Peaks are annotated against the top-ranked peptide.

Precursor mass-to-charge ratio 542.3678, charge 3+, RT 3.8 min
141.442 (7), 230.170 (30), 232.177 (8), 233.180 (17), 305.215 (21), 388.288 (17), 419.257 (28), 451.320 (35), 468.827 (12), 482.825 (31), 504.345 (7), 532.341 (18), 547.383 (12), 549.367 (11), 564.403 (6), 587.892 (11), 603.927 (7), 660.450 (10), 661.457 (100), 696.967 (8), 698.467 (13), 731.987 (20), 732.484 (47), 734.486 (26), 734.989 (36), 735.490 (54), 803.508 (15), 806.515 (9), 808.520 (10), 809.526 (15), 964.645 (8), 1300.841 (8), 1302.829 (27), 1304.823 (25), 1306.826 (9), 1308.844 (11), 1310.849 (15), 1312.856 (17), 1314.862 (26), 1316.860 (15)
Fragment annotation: y1 +K(tmtpro) 451.320, y2 +L 564.403, y3 +P 661.457, y4^2 +K(tmtpro) 547.383, b3 +(tmtpro)-VAG 532.341, b4 +K(tmtpro) 964.645, b4^2 482.825, b6^2 +PL 587.892, a3 504.345, intact tag 305.215
ID: (tmtpro)-VAGK(tmtpro)PLK(tmtpro)
Posterior probability: 40%
Could also be: (tmtpro)-GGLK(tmtpro)PLK(tmtpro) - 20%; (tmtpro)-GGLPK(tmtpro)LK(tmtpro) - 5%
Observed mass: 1624.082 Da

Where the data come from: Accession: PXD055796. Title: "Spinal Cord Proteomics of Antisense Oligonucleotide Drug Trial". Sample species: Homo sapiens. Enzymatic digestion was performed using trypsin. MS2 spectra: HCD, acquired on Orbitrap Astral.